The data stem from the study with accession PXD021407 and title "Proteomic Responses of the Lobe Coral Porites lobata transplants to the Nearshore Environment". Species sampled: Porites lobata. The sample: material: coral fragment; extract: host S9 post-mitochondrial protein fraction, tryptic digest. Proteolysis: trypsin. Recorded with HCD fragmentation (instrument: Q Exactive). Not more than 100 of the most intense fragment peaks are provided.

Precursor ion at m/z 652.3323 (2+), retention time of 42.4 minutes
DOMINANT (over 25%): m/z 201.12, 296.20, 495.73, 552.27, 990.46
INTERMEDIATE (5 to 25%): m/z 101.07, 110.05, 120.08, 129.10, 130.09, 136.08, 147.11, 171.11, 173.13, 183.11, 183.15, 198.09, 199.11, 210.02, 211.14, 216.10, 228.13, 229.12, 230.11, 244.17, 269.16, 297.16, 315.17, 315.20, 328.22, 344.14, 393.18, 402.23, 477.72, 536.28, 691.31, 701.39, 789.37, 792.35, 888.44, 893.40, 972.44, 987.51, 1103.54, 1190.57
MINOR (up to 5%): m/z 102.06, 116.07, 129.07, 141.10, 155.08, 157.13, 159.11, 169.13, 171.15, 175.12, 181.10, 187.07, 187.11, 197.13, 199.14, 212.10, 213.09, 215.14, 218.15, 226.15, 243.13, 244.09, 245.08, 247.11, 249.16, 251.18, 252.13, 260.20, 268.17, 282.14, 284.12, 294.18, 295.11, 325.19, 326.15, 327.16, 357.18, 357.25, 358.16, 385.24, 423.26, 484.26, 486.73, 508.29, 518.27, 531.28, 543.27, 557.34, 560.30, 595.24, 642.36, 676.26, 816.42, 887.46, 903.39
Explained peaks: 495.73: y9(2+), 990.46: y9, 201.12: b2, 296.20: b3-H2O, 552.27: y10(2+), 183.11: b2-H2O, 792.35: y7, 147.11: y1, 893.40: y8, 173.13: a2, 129.10: y1-H2O, 315.20: y3, 402.23: y4, 199.11: internal PT, 171.11: internal PT-CO, 691.31: y6, 211.14: internal LP, 1190.57: y11, 1103.54: y10, 130.09: y1-NH3, 972.44: y9-H2O, 183.15: internal LP-CO, 486.73: y9-H2O(2+), 218.15: y2, 676.26: internal PTTC[+57.0215]ES, 531.28: y5, 543.27: y10-H2O(2+), 102.06: Imm-E, 181.10: internal PT-H2O
Best candidate: ISLPTTC[+57.0215]ESPAK - 99%
Molecular formula: C55H94N14O20S
Calculated mass: 1302.6490 Da
Precursor error: +0.8 ppm
Explained intensity: 60%
Cleavages seen: 11 of 11
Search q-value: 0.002
From protein: Uncharacterized protein (PLOB_00033633, A0ABN8P0M1)
Protein positions: 1550-1561
Organism: Porites lobata
Precursor neutral mass: 1302.650 Da
Specificity: one end was not made by the enzyme